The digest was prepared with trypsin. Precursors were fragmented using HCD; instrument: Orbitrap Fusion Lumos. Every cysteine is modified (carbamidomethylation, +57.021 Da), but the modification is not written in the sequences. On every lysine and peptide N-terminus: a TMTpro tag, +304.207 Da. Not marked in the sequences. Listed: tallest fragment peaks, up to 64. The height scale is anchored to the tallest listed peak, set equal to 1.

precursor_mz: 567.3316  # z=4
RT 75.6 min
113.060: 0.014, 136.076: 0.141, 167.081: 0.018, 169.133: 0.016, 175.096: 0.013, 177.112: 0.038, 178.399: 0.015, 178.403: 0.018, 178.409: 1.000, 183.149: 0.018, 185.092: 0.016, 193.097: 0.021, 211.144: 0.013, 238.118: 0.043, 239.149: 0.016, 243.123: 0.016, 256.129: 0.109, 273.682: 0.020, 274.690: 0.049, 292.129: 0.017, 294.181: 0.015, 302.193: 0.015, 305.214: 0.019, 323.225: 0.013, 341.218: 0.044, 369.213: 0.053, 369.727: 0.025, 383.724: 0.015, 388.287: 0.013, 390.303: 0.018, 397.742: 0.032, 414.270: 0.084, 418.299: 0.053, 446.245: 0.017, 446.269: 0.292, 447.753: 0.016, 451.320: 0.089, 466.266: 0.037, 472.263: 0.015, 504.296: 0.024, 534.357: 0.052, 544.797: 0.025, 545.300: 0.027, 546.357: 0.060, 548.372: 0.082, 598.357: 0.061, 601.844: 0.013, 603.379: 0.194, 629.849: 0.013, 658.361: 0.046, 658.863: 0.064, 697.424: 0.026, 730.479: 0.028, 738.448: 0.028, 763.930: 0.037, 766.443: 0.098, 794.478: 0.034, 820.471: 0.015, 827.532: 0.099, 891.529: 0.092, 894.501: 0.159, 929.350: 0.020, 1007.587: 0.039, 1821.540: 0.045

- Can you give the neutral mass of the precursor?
  The calculation (m/z − 1.00728) × 4 returns 2265.297 Da.

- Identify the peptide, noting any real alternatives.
  LQGYQLPSALPPVM(ox)K (confidence 99%)

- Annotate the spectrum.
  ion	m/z
y5²⁺	446.269
b3	603.379
b5	894.501
imm(Y)	136.076
int. PSA	256.129
y5-CH4SO	827.532
b4	766.443
y5	891.529
y1	451.320
y5-CH4SO²⁺	414.270
y2	598.357
b2	546.357
int. LPSA	369.213
b1	418.299
y2-CH4SO	534.357
int. PSA-H2O	238.118
b6	1007.587
int. PSALP	466.266
y4	794.478
y4²⁺	397.742
a4	738.448
y4-CH4SO	730.479
y3	697.424
intact tag	305.214
a1	390.303
int. PPV	294.181

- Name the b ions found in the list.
  b1, b2, b3, b4, b5 and b6.

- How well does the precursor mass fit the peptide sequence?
  Theoretical m/z 567.3336; mass error -3.5 ppm.

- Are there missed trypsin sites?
  No missed cleavages.